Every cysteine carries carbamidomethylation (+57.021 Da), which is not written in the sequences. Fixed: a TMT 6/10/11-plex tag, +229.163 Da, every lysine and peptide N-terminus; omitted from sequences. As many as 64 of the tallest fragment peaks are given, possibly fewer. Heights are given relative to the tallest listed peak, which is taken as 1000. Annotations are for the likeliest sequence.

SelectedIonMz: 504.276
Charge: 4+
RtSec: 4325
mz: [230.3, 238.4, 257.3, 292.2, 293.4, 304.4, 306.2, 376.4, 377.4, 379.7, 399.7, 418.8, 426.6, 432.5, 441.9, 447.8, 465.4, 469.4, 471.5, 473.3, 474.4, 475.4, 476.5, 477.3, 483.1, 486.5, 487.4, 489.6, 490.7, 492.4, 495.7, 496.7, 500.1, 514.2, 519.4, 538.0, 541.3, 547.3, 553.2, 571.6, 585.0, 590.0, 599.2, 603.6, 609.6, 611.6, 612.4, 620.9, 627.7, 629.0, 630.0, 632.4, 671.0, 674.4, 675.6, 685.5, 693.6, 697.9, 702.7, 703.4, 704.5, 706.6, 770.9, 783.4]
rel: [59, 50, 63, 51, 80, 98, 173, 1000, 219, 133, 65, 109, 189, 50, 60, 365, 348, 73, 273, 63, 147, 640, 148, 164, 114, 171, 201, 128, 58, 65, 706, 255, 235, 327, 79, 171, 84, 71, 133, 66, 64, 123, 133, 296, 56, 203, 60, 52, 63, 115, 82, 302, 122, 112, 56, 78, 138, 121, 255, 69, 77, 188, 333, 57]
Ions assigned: y1 at 376.4; y2 at 475.4; b10 3+ at 447.8; b12 3+ at 514.2; y3 at 603.6; y11 2+ at 702.7; prec-H2O 4+ at 500.1; b3 at 611.6; b11 2+ at 706.6; y2 isotope at 476.5; b2 at 474.4; b8 2+ at 599.2; b8-H2O 2+ at 590.0; b10 2+ at 671.0; y10 2+ at 629.0; y4 at 674.4; y9 2+ at 571.6; b3 isotope at 612.4
First choice: FPHFDVSHGSAQVK 0.99
Molecular formula: C87[13C]8H142N22[15N]2O24
Monoisotopic mass: 2013.0838 Da
Intensity explained: 43%
Observed mass: 2013.075 Da

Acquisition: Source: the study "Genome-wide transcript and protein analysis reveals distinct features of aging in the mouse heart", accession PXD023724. The material is from Mus musculus. Experimental condition: strain: Diversity Outbred; material: heart; mixed in run: 10 mice of ages 6, 12 and 18 months, both sexes. The sample was digested using trypsin. The instrument was Orbitrap Fusion, and the fragmentation method was CID. MS2 resolution: low (0.5 m/z tolerance).